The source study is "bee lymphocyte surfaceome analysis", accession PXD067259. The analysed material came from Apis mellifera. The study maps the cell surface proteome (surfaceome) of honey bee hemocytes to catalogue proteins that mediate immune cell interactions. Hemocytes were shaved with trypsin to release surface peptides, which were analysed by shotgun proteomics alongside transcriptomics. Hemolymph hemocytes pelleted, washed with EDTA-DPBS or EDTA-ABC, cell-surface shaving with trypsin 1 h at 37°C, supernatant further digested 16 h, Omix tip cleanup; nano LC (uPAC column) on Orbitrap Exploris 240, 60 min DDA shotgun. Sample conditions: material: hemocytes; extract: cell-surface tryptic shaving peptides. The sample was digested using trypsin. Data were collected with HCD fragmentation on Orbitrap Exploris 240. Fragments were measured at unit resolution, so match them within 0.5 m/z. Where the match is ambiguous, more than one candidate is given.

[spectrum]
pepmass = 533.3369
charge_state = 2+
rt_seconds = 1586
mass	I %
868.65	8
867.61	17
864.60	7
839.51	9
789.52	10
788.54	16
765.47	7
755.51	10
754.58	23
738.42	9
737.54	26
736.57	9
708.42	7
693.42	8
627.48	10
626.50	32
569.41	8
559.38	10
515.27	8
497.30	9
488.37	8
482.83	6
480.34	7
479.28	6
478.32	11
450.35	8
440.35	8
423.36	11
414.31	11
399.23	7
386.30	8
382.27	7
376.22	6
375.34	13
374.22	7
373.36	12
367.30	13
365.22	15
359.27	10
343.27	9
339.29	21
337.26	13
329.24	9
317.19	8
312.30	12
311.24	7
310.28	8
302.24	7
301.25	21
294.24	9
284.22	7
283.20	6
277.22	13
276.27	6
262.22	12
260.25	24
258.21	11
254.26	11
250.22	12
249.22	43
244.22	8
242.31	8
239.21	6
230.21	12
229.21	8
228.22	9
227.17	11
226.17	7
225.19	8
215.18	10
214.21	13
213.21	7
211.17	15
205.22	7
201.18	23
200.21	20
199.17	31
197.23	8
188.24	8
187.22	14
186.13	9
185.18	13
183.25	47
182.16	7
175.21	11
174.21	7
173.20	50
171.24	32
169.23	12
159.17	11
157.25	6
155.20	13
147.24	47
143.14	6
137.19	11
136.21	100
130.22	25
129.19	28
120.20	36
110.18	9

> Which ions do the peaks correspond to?
147.24 = y1, 260.25 = y2, 373.36 = y3, 569.41 = y5, 626.50 = y6, 754.58 = y7, 867.61 = y8, 482.83 = y9 2+, 199.17 = b2, 312.30 = b3, 440.35 = b4, 497.30 = b5, 693.42 = b7, 129.19 = y1-H2O, 737.54 = y7-NH3, 182.16 = b2-NH3, 294.24 = b3-H2O, 423.36 = b4-NH3, 480.34 = b5-NH3, 788.54 = b8-H2O, 171.24 = a2, 284.22 = a3, 627.48 = y6 isotope, 738.42 = y7-NH3 isotope, 755.51 = y7 isotope, 868.65 = y8 isotope

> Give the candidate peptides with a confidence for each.
#1 TPIQGPVILK: very strong, 99%

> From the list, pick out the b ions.
b2, b3, b4, b5 and b7.

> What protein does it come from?
Uncharacterized protein LOC102655284 (LOC102655284, A0A7M7GZY7), residues 175 to 184.

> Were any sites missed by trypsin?
No site was missed.

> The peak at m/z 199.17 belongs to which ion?
m/z 199.17, ion b2, the first 2 residues (TP), charge 1+.